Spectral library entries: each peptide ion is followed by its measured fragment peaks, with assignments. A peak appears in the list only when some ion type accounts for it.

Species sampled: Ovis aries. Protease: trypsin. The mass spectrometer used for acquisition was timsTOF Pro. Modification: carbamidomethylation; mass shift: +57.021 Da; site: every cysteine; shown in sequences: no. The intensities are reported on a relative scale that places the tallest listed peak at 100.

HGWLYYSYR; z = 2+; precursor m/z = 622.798
363.158	12	b3-18
425.213	11	y3
588.285	14	y4
613.794	25	prec-18^2+
614.293	26	prec-17^2+
751.339	14	y5
864.437	14	y6
1050.500	35	y7
1107.528	100	y8
Posterior probability: 99%

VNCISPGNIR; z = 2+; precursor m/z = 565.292
271.182	7	y2-17
288.201	8	y2
346.154	6	a3
374.147	15	b3
458.738	3	y8^2+
506.752	3	y9-18^2+
539.290	5	y5-17
556.320	55	y5
557.239	3	b5-17
626.333	6	y6-17
643.355	100	y6
738.420	3	y7-18
756.430	26	y7
916.477	16	y8
Posterior probability: 99%

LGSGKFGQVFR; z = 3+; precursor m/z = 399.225
305.162	16	y2-17
322.193	16	y2
333.191	6	internal GKF
421.257	19	y3
441.253	16	y7^2+
549.304	17	y4
606.336	100	y5
753.399	28	y6
881.503	8	y7
Posterior probability: 99%